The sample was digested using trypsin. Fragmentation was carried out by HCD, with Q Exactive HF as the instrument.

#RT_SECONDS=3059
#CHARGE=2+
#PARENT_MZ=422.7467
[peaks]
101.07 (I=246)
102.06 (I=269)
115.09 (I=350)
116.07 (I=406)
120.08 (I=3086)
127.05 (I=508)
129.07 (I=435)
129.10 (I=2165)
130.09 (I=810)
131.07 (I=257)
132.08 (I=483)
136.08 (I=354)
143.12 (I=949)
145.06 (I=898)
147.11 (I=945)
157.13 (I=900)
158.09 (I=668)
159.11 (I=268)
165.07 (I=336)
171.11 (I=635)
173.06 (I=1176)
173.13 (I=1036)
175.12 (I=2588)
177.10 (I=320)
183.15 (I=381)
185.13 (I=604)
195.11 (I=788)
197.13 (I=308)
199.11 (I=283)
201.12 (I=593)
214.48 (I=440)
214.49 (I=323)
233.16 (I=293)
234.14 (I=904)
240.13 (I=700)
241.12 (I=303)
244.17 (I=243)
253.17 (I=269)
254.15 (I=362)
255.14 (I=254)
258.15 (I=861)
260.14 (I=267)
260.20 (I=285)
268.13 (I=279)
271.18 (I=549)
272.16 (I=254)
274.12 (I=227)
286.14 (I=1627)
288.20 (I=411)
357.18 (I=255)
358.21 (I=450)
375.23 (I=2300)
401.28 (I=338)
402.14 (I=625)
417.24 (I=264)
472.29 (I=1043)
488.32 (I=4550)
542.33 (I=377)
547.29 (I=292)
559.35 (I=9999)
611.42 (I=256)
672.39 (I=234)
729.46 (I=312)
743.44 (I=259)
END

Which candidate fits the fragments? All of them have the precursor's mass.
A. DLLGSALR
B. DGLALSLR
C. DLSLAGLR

Final answer: B, DGLALSLR. Counting the matched b and y ions gives 3 for A, 9 for B and 3 for C.

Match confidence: 99%
Explained peaks:
559.35 → y_5+
488.32 → y_4+
175.12 → y_1+
375.23 → y_3+
286.14 → b_3+
173.06 → b_2+
173.13 → internal LS-CO
143.12 → internal GL-CO
157.13 → internal LA-CO
145.06 → a_2+
258.15 → a_3+
158.09 → y_1-NH3+
171.11 → internal GL
185.13 → internal LA
201.12 → internal LS
271.18 → y_2-NH3+
358.21 → y_3-NH3+
288.20 → y_2+
542.33 → y_5-NH3+
254.15 → internal ALS-H2O
729.46 → y_7+
268.13 → b_3-H2O+
357.18 → b_4+
272.16 → internal ALS